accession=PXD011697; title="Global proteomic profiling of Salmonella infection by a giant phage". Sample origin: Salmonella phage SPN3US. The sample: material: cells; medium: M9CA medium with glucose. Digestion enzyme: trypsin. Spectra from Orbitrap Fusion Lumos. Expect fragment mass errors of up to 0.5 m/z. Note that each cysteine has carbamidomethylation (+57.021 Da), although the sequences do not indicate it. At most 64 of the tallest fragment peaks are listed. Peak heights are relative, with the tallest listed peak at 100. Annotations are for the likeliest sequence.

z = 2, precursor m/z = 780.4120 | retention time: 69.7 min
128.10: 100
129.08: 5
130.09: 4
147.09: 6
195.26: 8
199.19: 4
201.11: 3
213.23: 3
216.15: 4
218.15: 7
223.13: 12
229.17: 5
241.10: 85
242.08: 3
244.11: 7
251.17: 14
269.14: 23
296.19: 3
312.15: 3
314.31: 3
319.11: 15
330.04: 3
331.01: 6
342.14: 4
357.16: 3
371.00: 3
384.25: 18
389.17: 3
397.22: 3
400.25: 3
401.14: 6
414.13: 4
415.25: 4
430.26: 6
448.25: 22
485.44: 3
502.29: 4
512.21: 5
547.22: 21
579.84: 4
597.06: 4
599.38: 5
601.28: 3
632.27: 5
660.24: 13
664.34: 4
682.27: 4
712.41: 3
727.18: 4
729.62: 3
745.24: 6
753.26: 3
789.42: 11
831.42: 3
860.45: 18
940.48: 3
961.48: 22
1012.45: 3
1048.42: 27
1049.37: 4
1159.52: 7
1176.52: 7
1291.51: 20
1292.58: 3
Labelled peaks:
- y1, 147.09
- y2, 218.15
- y3, 319.11
- y4, 448.25
- y5, 547.22
- y6, 660.24
- y7, 789.42
- y8, 860.45
- y9, 961.48
- y10, 1048.42
- y11, 1176.52
- y12, 1291.51
- b2, 269.14
- b3, 384.25
- b4, 512.21
- b5, 599.38
- y2-NH3, 201.11
- y4-H2O, 430.26
- y11-NH3, 1159.52
- b2-H2O, 251.17
- b6-H2O, 682.27
- b7-H2O, 753.26
- a1, 128.10
- a2, 241.10
- y10 M+1, 1049.37
- y12 M+1, 1292.58
Putative peptide: [+42.0106]-LIDQSTAEIVETAK (confidence 0.80) / anything else (confidence 0.20)
Neutral mass: 1558.809 Da